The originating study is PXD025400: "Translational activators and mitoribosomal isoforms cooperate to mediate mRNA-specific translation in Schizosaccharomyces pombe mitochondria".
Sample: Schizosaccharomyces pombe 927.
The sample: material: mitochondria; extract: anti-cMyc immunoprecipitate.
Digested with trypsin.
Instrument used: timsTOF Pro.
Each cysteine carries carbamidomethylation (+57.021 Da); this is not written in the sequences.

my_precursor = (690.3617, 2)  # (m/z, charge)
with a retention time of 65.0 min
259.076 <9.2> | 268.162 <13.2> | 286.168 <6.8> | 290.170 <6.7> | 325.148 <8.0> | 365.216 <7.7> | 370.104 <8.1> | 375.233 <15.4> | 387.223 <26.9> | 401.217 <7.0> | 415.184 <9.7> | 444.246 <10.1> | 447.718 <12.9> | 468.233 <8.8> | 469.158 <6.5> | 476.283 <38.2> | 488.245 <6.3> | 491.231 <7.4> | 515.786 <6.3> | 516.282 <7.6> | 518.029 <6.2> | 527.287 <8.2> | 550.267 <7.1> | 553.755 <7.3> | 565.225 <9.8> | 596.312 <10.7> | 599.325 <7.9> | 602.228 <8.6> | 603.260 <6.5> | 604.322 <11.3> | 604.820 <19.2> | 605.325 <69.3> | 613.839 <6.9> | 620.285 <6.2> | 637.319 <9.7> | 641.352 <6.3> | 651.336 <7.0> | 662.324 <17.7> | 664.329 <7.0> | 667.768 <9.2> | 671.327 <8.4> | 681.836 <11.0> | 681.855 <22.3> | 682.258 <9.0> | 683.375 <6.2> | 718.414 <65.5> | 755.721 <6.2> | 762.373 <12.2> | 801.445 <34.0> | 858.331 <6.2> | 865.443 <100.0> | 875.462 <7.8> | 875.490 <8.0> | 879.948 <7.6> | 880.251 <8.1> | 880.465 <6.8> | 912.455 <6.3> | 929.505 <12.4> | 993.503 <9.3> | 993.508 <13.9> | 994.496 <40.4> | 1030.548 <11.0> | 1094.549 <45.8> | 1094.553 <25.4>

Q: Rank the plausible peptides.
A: ATITQM(+15.99)IETSIR (0.99)

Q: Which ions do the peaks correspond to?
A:
- 268.162: b3-H2O
- 375.233: y3
- 387.223: b4
- 444.246: internal TITQ
- 476.283: y4
- 488.245: y8-H2O++
- 604.322: y10++
- 605.325: y5
- 662.324: b6
- 681.855: prec-NH3++
- 718.414: y6
- 801.445: y7-CH4SO
- 865.443: y7
- 929.505: y8-CH4SO
- 993.503: y8
- 1030.548: y9-CH4SO
- 1094.553: y9

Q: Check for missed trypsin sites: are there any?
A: None were missed.

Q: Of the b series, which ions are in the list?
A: b4 and b6.